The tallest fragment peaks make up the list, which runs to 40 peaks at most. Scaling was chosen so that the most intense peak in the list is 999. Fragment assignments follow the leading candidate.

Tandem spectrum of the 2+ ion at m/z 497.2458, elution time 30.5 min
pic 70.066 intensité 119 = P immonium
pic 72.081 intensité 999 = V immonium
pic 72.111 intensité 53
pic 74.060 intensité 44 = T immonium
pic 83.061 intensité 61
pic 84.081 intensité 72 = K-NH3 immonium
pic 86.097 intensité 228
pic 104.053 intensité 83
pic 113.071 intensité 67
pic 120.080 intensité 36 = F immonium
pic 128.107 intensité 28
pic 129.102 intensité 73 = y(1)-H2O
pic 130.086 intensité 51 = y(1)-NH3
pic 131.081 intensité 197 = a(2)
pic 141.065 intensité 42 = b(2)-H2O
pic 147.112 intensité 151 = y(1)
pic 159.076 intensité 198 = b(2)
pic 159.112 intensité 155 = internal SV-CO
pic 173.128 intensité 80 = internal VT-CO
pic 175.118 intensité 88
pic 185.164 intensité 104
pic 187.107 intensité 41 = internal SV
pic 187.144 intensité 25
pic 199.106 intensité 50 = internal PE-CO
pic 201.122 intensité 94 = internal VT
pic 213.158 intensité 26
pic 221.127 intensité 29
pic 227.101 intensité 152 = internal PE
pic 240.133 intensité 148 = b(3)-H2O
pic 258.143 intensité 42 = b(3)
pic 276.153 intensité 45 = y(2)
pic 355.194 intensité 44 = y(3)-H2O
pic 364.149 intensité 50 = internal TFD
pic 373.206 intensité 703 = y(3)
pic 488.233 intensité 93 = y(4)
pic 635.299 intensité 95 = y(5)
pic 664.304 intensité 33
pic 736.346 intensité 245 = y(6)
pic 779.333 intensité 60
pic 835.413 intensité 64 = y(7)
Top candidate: ASVTFDPEK (secure)
Modified residues: none
Precursor error: -4.5 ppm
Intensity explained: 82%
Bond coverage: 7 of 8
Protein: Mercuric transport protein periplasmic component (merP, A0A0K2GAJ4)
Protein's organism: Nitrospira moscoviensis
Measured neutral mass: 992.477 Da

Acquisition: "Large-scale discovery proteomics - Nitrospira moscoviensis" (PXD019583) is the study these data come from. The sample comes from Nitrospira moscoviensis. Sample details: run type: fraction series; strain: M-1; genome: NZ_CP011801.1; material: cells; medium: NOB mineral salts medium with nitrite; setting: membrane bioreactor, steady state; extract: soluble protein fraction, high pH reversed-phase fractionated; fraction: high pH fraction 2. Proteins were proteolysed with trypsin. Instrument of acquisition: Q Exactive.